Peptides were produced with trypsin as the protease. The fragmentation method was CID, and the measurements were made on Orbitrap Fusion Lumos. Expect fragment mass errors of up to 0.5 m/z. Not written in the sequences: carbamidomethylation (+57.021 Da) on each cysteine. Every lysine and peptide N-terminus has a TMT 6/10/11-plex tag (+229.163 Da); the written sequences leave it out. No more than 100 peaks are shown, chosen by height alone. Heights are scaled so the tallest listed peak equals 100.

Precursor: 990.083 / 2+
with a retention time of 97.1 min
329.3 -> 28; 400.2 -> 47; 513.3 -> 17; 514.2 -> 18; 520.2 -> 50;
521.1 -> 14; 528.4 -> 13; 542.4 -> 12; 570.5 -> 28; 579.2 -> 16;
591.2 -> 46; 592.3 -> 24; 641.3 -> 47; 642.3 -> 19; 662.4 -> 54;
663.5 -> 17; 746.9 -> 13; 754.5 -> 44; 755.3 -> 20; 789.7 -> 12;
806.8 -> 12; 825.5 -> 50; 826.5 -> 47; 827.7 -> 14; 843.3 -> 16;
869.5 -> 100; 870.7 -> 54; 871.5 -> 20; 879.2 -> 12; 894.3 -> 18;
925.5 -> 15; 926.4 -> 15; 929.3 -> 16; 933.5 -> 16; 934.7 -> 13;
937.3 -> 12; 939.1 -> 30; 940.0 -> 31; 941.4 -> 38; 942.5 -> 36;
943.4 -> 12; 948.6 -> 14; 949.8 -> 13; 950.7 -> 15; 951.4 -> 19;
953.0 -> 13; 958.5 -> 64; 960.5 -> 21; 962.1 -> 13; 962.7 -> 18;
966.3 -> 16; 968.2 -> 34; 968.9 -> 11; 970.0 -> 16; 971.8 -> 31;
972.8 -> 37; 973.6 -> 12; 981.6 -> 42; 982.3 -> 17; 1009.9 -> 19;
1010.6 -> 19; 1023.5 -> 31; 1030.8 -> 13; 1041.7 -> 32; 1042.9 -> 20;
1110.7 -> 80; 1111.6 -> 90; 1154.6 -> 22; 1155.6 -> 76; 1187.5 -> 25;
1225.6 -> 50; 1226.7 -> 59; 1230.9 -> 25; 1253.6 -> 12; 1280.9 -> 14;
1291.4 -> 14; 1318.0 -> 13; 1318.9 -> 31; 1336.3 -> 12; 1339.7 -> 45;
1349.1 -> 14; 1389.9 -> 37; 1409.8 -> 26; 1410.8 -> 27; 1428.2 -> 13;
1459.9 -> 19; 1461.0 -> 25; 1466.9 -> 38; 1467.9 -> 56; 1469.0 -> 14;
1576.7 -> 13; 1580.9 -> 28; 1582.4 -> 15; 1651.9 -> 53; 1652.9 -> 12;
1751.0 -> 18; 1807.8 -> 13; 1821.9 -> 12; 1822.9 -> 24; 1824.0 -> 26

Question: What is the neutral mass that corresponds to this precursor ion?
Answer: First m/z − 1.00728, then × 2: 1978.151 Da.

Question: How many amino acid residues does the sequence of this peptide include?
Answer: A total of 16 residues.

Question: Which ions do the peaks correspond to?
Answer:
- y3+, 520.2
- y4+, 591.2
- y5+, 662.4
- y6+, 825.5
- y9+, 1110.7
- y10+, 1225.6
- y12+, 1409.8
- y13+, 1466.9
- b1+, 329.3
- b2+, 400.2
- b3+, 513.3
- b4+, 570.5
- b5+, 641.3
- b6+, 754.5
- b7+, 869.5
- b9+, 1041.7
- b10+, 1154.6
- b13+, 1459.9
- b9-H2O+, 1023.5
- a4+, 542.4
- y3+ iso1, 521.1
- y4+ iso1, 592.3
- b5+ iso1, 642.3
- y5+ iso1, 663.5
- b7+ iso1, 870.7
- b9+ iso1, 1042.9
- y12+ iso1, 1410.8

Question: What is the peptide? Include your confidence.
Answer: VALGALDTALYAAGSK
ID confidence: firm, 99%

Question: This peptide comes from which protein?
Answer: Complement C4-A (C4A, P0C0L4), residues 599 to 614 (shared; other genes: 1).

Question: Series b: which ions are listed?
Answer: b1, b2, b3, b4, b5, b6, b7, b9, b10 and b13.

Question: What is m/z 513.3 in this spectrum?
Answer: m/z: 513.3 | Ion: b3+ | Description: the first 3 residues (VAL), charge 1+

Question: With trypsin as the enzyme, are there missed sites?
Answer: Missed cleavages: none.